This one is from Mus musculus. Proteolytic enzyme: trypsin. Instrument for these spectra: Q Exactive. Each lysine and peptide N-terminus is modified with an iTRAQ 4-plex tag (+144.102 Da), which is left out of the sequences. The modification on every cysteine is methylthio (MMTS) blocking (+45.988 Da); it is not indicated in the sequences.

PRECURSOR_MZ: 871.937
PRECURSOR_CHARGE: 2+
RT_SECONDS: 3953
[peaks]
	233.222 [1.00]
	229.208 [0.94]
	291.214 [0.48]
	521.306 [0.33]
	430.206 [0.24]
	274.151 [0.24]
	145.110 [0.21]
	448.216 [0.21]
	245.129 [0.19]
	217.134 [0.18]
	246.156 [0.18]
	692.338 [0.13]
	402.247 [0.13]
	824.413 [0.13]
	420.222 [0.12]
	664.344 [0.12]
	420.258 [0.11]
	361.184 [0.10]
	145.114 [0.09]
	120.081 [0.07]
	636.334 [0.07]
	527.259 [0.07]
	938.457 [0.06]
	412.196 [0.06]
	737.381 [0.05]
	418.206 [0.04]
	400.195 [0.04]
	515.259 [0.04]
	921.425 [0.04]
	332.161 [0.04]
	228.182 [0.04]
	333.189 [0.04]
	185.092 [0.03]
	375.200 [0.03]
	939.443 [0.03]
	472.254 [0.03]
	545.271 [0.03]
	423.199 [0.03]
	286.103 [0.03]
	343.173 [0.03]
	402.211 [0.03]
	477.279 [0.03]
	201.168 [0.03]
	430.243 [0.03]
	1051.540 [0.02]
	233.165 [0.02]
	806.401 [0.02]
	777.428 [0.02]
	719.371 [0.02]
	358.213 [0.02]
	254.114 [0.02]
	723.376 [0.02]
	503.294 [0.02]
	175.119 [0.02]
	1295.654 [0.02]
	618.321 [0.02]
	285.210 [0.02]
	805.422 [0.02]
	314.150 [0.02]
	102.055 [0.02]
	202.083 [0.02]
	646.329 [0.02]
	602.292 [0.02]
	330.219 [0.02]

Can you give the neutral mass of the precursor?
1741.859 Da, where the mass equals 2 times (m/z − 1.00728).

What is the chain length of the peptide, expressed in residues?
The peptide is 13 residues long.

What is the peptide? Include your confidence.
1) ESSPFINSTDTEK: 0.99

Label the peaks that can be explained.
y1 (291.214); y3 (521.306); b3-H2O (430.206); b1 (274.151); whole tag (145.110); b3 (448.216); internal PF (245.129); internal PF-CO (217.134); a1 (246.156); b5 (692.338); y2-H2O (402.247); y6 (824.413); a3 (420.222); a5 (664.344); y2 (420.258); b2 (361.184); Imm-F (120.081); y4 (636.334); b4-H2O (527.259); y7 (938.457); y5 (737.381); y7-NH3 (921.425); internal SPF (332.161); a2 (333.189); internal SP (185.092); internal FIN (375.200); internal PFIN (472.254); b4 (545.271); b2-H2O (343.173); y8 (1051.540); y6-H2O (806.401); a6 (777.428); y5-H2O (719.371); internal PFI (358.213); y3-H2O (503.294); y10 (1295.654); y4-H2O (618.321); b6 (805.422); internal SPF-H2O (314.150); Imm-E (102.055); internal NS (202.083)

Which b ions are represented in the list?
b1, b2, b3, b4, b5 and b6.

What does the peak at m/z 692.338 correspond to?
m/z 692.338 corresponds to b5, i.e. the first 5 residues (ESSPF), charge 1+.

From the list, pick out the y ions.
y1, y2, y3, y4, y5, y6, y7, y8 and y10.

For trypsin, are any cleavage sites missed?
Count: 0.